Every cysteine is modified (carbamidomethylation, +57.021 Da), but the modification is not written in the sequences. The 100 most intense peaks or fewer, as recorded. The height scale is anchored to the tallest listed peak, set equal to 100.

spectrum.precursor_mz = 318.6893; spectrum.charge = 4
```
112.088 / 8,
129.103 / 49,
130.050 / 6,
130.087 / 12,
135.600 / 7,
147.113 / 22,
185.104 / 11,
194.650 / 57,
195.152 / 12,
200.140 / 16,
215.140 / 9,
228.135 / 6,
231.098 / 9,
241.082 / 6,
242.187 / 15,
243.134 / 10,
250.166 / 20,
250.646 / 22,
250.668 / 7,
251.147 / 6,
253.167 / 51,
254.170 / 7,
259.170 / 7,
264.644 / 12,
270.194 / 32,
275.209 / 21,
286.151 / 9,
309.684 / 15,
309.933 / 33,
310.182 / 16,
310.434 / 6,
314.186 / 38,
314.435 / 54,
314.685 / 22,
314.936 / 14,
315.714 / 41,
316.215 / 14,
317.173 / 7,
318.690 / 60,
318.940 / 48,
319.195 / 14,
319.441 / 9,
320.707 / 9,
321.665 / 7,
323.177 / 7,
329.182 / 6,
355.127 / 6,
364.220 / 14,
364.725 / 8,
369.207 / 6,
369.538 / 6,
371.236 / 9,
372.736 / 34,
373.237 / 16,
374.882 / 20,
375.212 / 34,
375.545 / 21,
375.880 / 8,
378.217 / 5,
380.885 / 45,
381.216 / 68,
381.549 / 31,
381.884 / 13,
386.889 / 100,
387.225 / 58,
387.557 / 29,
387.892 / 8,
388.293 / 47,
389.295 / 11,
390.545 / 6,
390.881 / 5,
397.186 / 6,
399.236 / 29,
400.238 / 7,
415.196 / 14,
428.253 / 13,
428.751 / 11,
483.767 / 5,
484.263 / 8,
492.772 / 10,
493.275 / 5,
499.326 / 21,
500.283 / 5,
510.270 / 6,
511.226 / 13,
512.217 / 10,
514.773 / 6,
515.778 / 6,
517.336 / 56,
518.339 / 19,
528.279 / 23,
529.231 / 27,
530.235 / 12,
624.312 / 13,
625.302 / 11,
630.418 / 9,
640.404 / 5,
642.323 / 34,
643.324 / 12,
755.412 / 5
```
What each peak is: 147.113 is y1 +K, 275.209 is y2 +K, 388.293 is y3 +L, 194.650 is y3++, 517.336 is y4 +E, 259.170 is y4++, 630.418 is y5 +L, 315.714 is y5++, 372.736 is y6++ +N, 386.889 is y9+++ +REE, 270.194 is b2 +LR, 135.600 is b2++, 399.236 is b3 +E, 528.279 is b4 +E, 264.644 is b4++, 642.323 is b5 +N, 321.665 is b5++, 755.412 is b6 +L, 129.103 is y1-H2O, 130.087 is y1-NH3, 499.326 is y4-H2O, 250.166 is y4-H2O++, 364.220 is y6-NH3++, 428.253 is y7-H2O++, 492.772 is y8-H2O++, 253.167 is b2-NH3, 510.270 is b4-H2O, 624.312 is b5-H2O, 625.302 is b5-NH3, 500.283 is a4, 314.186 is precursor-H2O++++, 314.435 is precursor-NH3++++, 318.690 is precursor++++, 200.140 is internal NL-CO, 215.140 is internal LE-CO, 228.135 is internal NL, 242.187 is internal LK, 243.134 is internal LE, 286.151 is internal RE, 397.186 is internal REE-H2O, 415.196 is internal REE, 112.088 is imm R-NH3, 195.152 is y3++ 13C, 250.668 is y4-H2O++ 13C, 254.170 is b2-NH3 13C, 314.685 is precursor-NH3++++ 13C, 314.936 is precursor-NH3++++ 13C2, 316.215 is y5++ 13C, 318.940 is precursor++++ 13C, 364.725 is y6-NH3++ 13C, 373.237 is y6++ 13C, 387.225 is y9+++ 13C, 387.557 is y9+++ 13C2, 387.892 is y9+++ 13C3, 389.295 is y3 13C, 400.238 is b3 13C, 428.751 is y7-H2O++ 13C, 493.275 is y8-H2O++ 13C, 518.339 is y4 13C, 643.324 is b5 13C
Best hit: LREENLELKK (99%)
PTMs: none
Bonds covered: 9 of 9
Protein's organism: Homo sapiens
Neutral mass: 1270.728 Da
Residues the ladder does not order: none

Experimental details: The sample was obtained from Homo sapiens. The proteins underwent trypsin digestion. The fragments were produced by HCD.